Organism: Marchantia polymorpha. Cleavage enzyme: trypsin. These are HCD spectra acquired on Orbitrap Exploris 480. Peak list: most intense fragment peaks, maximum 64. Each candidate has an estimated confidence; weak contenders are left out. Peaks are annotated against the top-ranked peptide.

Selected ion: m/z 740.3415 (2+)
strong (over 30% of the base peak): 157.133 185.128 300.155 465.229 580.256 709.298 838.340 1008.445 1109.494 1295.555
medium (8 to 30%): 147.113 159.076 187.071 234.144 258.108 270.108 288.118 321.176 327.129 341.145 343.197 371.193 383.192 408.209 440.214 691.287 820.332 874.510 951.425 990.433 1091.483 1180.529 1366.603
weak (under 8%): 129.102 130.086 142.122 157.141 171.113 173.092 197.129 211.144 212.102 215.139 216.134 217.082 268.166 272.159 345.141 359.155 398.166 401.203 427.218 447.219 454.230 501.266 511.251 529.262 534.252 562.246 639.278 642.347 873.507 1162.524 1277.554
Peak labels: y(1)-18 at 129.102; y(1)-17 at 130.086; y(1) at 147.113; a(2) at 157.133; int. TG at 159.076; int. GL at 171.113; int. AT at 173.092; b(2) at 185.128; int. AD at 187.071; y(2)-18 at 216.134; y(2) at 234.144; int. ADA at 258.108; int. DAT-18 at 270.108; a(3) at 272.159; int. DAT at 288.118; b(3) at 300.155; y(3) at 321.176; a(4) at 343.197; int. DATG at 345.141; int. ADAT at 359.155; b(4) at 371.193; int. TGLE at 401.203; y(4) at 408.209; y(5)-18 at 447.219; b(5)-18 at 454.230; y(5) at 465.229; a(6) at 501.266; b(6)-18 at 511.251; b(6) at 529.262; y(6)-18 at 562.246; y(6) at 580.256; y(13)-18(2+) at 639.278; b(7) at 642.347; y(7)-18 at 691.287; y(7) at 709.298; y(8)-18 at 820.332; y(8) at 838.340; y(9) at 951.425; y(10)-18 at 990.433; y(10) at 1008.445; y(11)-18 at 1091.483; y(11) at 1109.494; y(12)-18 at 1162.524; y(12) at 1180.529; y(13)-18 at 1277.554; y(13) at 1295.555; y(14) at 1366.603
Candidates:
1. LADATGLEEN[+0.9840]GSSSK (secure)
Modified residues: deamidation on N10 | Theoretical neutral mass: 1478.6736 Da | Error: -3.5 ppm | Intensity explained: 90% | Bond coverage: 14 of 14 | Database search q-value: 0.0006 | Observed mass: 1478.668 Da